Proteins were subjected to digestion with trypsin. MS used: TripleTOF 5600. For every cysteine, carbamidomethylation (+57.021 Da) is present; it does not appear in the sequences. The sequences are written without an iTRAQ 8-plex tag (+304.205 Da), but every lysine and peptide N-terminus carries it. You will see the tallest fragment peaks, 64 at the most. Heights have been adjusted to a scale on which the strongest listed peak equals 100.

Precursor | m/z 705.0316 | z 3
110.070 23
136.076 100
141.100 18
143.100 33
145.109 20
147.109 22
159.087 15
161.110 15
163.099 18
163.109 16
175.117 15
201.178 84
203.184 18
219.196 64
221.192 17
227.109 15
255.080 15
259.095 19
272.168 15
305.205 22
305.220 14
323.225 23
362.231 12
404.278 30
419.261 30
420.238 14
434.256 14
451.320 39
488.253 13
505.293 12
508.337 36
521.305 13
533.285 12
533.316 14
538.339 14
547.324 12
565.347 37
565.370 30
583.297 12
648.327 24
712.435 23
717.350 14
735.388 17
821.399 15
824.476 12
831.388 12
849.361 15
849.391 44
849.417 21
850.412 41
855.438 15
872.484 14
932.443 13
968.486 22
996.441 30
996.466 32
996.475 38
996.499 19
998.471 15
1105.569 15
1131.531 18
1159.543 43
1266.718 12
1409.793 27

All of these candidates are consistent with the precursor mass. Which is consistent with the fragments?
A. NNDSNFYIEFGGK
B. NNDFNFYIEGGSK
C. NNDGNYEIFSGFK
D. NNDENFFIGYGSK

It is A, NNDSNFYIEFGGK.

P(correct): 0.99
Peak identities:
  136.076 immonium Y
  849.391 b_5
  1159.543 b_7
  451.320 y_1
  508.337 y_2
  996.466 b_6
  419.261 b_1
  565.370 y_3
  648.327 b_3
  712.435 y_4
  717.350 b_4-H2O
  831.388 b_5-H2O